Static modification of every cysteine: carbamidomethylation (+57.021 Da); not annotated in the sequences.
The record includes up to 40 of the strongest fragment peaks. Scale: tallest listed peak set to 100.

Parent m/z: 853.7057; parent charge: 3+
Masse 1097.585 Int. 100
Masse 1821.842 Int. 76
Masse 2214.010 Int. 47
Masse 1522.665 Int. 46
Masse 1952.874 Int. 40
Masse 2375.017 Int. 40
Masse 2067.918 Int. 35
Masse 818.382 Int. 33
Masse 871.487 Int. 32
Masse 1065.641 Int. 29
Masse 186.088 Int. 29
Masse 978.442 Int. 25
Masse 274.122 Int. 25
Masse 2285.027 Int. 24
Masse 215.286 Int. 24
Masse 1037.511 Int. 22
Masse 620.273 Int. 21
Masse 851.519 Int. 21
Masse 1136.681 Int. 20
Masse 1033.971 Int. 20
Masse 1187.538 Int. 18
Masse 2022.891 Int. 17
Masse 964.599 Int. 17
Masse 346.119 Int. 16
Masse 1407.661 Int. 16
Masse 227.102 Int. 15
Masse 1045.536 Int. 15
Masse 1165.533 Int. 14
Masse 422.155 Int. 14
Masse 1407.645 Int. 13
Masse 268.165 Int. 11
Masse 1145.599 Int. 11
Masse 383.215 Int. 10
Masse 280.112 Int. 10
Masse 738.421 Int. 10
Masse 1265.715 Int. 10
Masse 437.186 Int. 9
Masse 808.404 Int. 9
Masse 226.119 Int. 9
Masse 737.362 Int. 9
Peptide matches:
1) GQCFNMWIDLCRPFNPTCDK (0.99)
Modifications: only the fixed ones
Chemical formula: C110H163N31O32S4
Backbone bonds with an ion: 10 of 19
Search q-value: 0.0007
Taxon: Danio rerio
Neutral mass: 2558.095 Da
Residues whose order the peaks leave open: G1-Q2, L10-R12, P13-N15, P16-K20
Fragment annotation: y5 = 620.273; y8 = 978.442; y11 = 1407.645; y12 = 1522.665; y13++ = 818.382; y14 = 1821.842; y15 = 1952.874; y16++ = 1033.971; y17 = 2214.010; y18++ = 1187.538; b2 = 186.088; b3 = 346.119

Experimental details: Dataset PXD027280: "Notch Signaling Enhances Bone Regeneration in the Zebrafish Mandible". Sample: Danio rerio. Experimental condition: material: regenerating mandible tissue. The proteins underwent trypsin digestion. The experiment used Q Exactive HF as its mass spectrometer. Note that fragments of known charge are reported as if singly charged.